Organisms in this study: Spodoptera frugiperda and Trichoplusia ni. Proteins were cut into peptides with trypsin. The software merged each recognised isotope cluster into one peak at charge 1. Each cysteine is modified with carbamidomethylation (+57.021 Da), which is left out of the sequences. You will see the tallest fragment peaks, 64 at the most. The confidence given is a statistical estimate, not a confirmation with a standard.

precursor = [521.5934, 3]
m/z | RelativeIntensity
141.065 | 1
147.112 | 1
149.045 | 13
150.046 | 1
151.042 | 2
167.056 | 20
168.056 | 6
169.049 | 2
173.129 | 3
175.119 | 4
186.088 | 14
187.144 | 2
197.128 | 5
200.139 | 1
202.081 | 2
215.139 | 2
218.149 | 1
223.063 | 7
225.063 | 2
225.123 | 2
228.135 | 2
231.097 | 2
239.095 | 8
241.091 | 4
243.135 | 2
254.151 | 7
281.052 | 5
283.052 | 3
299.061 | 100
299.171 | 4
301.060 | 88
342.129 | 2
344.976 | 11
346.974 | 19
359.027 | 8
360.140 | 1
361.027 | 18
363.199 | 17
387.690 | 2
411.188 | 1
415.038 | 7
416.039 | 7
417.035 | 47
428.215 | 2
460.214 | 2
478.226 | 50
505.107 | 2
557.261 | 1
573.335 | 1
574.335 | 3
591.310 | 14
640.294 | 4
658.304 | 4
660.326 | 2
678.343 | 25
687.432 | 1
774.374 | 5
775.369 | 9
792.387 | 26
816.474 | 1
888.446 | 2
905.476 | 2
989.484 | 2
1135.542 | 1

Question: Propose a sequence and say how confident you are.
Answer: ANIEETLNSLDSTR (0.99)

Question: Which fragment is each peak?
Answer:
175.119	y1
186.088	b2
299.171	b3
342.129	int. EET-H2O
360.140	int. EET
363.199	y3
387.690	y7-H2O^2+
411.188	b4-NH3
428.215	b4
460.214	y4-H2O
478.226	y4
557.261	b5
591.310	y5
640.294	b6-H2O
658.304	b6
660.326	y6-H2O
678.343	y6
774.374	y7-H2O
792.387	y7
888.446	y8-NH3
905.476	y8
989.484	y9-NH3

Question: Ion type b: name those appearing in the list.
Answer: b2, b3, b4, b5 and b6.

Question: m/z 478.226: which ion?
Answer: The peak at m/z 478.226 is y4: the last 4 residues (DSTR), charge 1+.

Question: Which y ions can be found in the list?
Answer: y1, y3, y4, y5, y6, y7 and y8.

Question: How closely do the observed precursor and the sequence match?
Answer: The m/z calculates to 521.5934, so the error is 0.0 ppm.